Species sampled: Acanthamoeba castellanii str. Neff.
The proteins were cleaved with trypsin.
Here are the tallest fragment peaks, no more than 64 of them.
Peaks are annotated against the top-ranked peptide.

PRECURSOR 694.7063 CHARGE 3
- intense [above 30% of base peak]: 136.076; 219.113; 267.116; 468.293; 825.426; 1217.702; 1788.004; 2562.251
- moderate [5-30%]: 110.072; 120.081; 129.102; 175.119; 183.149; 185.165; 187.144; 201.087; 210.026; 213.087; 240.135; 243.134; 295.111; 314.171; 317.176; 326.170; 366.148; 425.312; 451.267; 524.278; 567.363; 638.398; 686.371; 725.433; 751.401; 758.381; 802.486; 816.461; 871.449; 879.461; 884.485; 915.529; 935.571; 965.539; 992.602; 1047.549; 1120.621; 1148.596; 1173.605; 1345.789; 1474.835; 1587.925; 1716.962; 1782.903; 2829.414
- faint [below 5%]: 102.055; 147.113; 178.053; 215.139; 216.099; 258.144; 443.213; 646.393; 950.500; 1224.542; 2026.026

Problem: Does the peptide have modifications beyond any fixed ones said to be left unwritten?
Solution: No reportable modification.

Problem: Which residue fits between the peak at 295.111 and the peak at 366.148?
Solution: A residue mass of 71.037, that of alanine (A), matches the observed gap of 71.037.

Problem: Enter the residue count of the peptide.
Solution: The peptide is 20 residues long.

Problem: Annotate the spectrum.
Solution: 175.119 [y1], 468.293 [y4], 567.363 [y5], 638.398 [y6], 725.433 [y7], 935.571 [y9], 1217.702 [y13], 1345.789 [y14], 1474.835 [y15], 1587.925 [y16], 1716.962 [y17], 1788.004 [y18], 295.111 [b2], 366.148 [b3], 758.381 [b15^2+], 451.267 [y4-NH3], 267.116 [a2], 201.087 [internal AE], 215.139 [internal EL-CO], 240.135 [internal EK-H2O], 243.134 [internal EL], 258.144 [internal EK], 314.171 [internal AEL], 443.213 [internal AELE], 102.055 [E immonium], 136.076 [Y immonium]

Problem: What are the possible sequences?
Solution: YMAELEKPGAGPLSAVPPVR - 0.99
Likely interfering peptide: VLSGDYLDKHNLMGQHYGVISAISR, 4+, precursor 694.11. Ions: 646.393 [y6], 965.539 [y9], 1782.903 [y16], 2026.026 [y18]